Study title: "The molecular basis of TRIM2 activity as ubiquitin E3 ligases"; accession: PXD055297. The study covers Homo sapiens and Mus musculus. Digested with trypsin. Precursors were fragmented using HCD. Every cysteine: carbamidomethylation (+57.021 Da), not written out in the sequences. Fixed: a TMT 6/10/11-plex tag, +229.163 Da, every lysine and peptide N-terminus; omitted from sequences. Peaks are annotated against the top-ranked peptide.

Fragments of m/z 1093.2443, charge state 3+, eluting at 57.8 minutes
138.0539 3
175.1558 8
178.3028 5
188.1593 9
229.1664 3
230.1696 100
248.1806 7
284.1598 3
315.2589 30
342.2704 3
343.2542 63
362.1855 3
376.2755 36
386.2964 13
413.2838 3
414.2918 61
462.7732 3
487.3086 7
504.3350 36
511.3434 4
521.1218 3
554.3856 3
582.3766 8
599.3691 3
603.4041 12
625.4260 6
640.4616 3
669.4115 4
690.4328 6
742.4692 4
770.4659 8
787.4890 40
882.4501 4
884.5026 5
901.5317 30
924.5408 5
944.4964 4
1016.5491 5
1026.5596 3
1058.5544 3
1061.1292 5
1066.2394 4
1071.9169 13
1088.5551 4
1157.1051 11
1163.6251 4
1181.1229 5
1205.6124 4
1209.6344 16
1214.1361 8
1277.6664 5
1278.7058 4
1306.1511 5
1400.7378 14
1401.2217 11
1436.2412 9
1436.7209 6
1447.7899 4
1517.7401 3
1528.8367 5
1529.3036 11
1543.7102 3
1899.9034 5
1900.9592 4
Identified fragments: y1 at 376.2755, y2 at 504.3350, y3 at 603.4041, y4 at 690.4328, y5 at 787.4890, y6 at 901.5317, y7 at 1016.5491, y8 at 1163.6251, y9 at 1277.6664, y11 at 1447.7899, y20^2 at 1181.1229, b1 at 343.2542, b2 at 414.2918, b3 at 511.3434, b4 at 582.3766, b5 at 669.4115, b6 at 770.4659, b17^2 at 944.4964, y2-NH3 at 487.3086, y6-NH3 at 884.5026, b8-CH4SO at 924.5408, a1 at 315.2589, a2 at 386.2964, a4 at 554.3856, a6 at 742.4692, prec-CH4SO^3 at 1071.9169, int PVS at 284.1598, tag ion at 230.1696
Best match: LAPASTM[+15.9949]ASQRPVSSTGINFDNPSVQK
Reliability: very high, 99%
Monoisotopic mass: 3276.7178 Da
Precursor error: -2.1 ppm
Intensity explained: 72%
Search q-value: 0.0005
Source protein: Nuclear receptor coactivator 5 (Ncoa5, Q91W39)
Position in protein: 516-542
Organism: Mus musculus
Measured neutral mass: 3276.711 Da